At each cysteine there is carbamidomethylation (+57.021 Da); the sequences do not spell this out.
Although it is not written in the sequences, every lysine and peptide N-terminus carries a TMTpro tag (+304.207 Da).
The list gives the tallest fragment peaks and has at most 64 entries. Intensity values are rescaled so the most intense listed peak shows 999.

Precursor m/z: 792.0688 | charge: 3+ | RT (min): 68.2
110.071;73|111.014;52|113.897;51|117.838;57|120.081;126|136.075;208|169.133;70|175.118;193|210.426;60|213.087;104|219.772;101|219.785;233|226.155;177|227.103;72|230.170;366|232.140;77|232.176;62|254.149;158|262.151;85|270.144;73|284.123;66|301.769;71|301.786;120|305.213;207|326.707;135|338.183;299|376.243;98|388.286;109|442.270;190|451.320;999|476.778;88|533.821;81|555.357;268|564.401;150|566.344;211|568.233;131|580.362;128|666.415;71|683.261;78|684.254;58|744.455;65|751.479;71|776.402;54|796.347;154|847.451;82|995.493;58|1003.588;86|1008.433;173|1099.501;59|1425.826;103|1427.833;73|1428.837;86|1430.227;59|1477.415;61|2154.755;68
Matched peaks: {"y2": 338.183, "b2": 555.357, "immonium Y": 136.075, "tag ion": 305.213, "y1": 175.118, "b1": 442.270, "y8": 1008.433, "y6": 796.347, "b3^2": 326.707, "y4": 568.233, "b4^2": 376.243, "b6^2": 476.778, "y5": 683.261, "immonium H": 110.071, "b4": 751.479}
Call: HLPVSNISDVPDLDDDYR
Confidence in the match: 99%
Elemental formula: C97[13C]7H161N25[15N]2O36
Monoisotopic mass: 2373.1773 Da
Intensity explained: 33%
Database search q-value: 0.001
Source protein: 1-aminocyclopropane-1-carboxylate oxidase 4 (ACO4, Q06588)
Residues: 94-111
Species: Arabidopsis thaliana
Residues whose order the peaks leave open: S5-N6, I7-V10, P11-D12

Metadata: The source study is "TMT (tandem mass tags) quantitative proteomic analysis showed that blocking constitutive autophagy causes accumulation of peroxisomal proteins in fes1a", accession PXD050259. Sample species: Arabidopsis thaliana. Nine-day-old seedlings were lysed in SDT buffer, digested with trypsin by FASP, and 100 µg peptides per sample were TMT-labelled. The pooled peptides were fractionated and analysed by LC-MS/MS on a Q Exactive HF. Experimental condition: material: seedlings; medium: MS solid medium. Proteolysis: trypsin. Mass spectrometer Q Exactive HF, fragmentation HCD.